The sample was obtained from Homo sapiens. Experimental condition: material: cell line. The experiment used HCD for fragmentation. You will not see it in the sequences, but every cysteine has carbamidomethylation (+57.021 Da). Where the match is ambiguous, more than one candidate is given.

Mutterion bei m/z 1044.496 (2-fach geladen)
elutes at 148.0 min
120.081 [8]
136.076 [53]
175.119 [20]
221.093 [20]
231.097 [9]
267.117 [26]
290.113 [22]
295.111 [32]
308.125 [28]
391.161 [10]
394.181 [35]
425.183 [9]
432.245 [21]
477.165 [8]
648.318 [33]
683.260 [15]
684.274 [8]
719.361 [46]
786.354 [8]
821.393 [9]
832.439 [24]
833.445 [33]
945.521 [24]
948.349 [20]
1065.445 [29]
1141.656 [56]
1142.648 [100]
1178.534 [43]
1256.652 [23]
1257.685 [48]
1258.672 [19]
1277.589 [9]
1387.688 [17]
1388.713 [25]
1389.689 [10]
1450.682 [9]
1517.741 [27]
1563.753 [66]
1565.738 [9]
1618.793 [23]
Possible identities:
1. YGSYTEMDPVIIASEGVEK [99%]
PTMs: none; Chemical formula: C92H142N20O33S; Matched intensity: 38%; Protein match: Signal recognition particle subunit SRP54 (SRP54, P61011); Location: 160-178; Protein's organism: Homo sapiens; Precursor neutral mass: 2086.977 Da; Order not fixed by the main ion series: Y1-G2, Y4-E6, P9-V10, S14-E15, G16-K19
Peak assignments: y11 (1141.66) | imm. Y (136.08) | y7 (719.36) | y6 (648.32) | b3 (308.13) | y9 (945.52) | y8 (832.44) | y12 (1256.65) | b3-18 (290.11) | y4 (432.25) | b2 (221.09) | y13 (1387.69) | b6-18 (683.26) | TEMD internal (477.17)